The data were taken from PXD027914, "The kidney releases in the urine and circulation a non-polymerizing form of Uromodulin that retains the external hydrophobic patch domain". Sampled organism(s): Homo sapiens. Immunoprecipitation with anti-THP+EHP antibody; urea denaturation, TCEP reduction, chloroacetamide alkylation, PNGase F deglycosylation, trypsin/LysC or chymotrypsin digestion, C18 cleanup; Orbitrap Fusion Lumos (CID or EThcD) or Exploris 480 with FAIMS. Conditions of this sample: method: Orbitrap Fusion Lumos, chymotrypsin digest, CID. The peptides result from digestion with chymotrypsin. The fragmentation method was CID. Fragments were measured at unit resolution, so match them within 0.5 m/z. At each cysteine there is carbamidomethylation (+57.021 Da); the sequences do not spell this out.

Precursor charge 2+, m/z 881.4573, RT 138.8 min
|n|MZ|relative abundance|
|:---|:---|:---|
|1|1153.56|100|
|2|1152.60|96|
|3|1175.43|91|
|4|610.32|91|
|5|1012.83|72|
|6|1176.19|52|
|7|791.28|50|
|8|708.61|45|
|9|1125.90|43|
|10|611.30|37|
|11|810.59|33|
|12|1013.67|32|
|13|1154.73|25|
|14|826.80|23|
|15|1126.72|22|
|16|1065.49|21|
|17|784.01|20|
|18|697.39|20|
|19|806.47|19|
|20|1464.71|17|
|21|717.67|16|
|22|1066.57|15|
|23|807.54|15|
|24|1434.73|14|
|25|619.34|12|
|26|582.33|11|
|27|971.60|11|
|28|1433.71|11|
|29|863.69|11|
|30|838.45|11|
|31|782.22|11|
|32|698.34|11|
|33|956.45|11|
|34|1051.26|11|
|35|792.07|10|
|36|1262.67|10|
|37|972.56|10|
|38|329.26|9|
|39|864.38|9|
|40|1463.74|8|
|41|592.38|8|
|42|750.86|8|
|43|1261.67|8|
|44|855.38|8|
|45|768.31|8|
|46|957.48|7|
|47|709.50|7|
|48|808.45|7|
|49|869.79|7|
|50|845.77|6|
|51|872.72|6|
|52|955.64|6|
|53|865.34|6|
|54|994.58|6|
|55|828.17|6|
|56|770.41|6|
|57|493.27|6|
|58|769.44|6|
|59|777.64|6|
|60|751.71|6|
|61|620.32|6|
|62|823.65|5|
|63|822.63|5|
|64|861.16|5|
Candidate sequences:
* AGGLPDVPVTSAPVTAFY	high, 90%
Modifications: none | Elemental formula: C82H124N18O25 | Backbone bonds with an ion: 8 of 17 | Species: Homo sapiens | Neutral mass: 1760.900 Da
Identified fragments: y11 at 1152.60, b7 at 610.32, b7 13C at 611.30, b12 at 1065.49, y6 at 697.39, b9 at 806.47, b12 13C at 1066.57, a7 or y5-H2O at 582.33, b16 at 1433.71, y8-NH3 at 838.45, y6 13C at 698.34, y9 at 956.45, y2 at 329.26, y14 at 1463.74, b7-H2O at 592.38, b14 at 1261.67, y8 at 855.38, y7 at 768.31, y9 13C at 957.48, b11 at 994.58, b6-H2O at 493.27